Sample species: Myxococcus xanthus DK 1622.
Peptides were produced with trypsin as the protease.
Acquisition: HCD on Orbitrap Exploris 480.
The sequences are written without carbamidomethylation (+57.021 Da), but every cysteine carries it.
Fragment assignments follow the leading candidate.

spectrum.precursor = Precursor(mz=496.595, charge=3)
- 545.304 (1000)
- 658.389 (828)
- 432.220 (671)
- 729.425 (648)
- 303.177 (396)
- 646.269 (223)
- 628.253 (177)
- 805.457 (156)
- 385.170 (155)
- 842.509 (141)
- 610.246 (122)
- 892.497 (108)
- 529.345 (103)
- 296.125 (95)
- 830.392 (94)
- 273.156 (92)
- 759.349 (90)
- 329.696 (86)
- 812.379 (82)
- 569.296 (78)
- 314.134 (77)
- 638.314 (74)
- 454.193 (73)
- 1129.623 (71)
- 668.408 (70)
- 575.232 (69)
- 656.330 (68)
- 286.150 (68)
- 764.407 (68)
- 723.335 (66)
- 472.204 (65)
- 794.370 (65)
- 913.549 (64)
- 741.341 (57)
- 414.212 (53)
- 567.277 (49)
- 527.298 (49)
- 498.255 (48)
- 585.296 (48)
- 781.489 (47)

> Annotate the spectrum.
* 303.177 = y2
* 432.220 = y3
* 545.304 = y4
* 273.156 = y4^2
* 658.389 = y5
* 329.696 = y5^2
* 729.425 = y6
* 842.509 = y7
* 913.549 = y8
* 1129.623 = y10
* 575.232 = b6
* 646.269 = b7
* 759.349 = b8
* 830.392 = b9
* 286.150 = y2-NH3
* 414.212 = y3-H2O
* 527.298 = y4-H2O
* 628.253 = b7-H2O
* 741.341 = b8-H2O
* 812.379 = b9-H2O
* 296.125 = int PSE-H2O
* 314.134 = int PSE
* 385.170 = int PSEA
* 498.255 = int PSEAL
* 569.296 = int PSEALA

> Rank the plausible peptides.
SSSPSEALALLEQR [0.99]

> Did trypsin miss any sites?
Missed sites: 0.

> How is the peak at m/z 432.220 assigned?
The ion at m/z 432.220 is y3, corresponding to the last 3 residues (EQR), charge 1+.

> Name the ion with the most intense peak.
Assignment for m/z 545.304: y4, i.e. the last 4 residues (LEQR), charge 1+.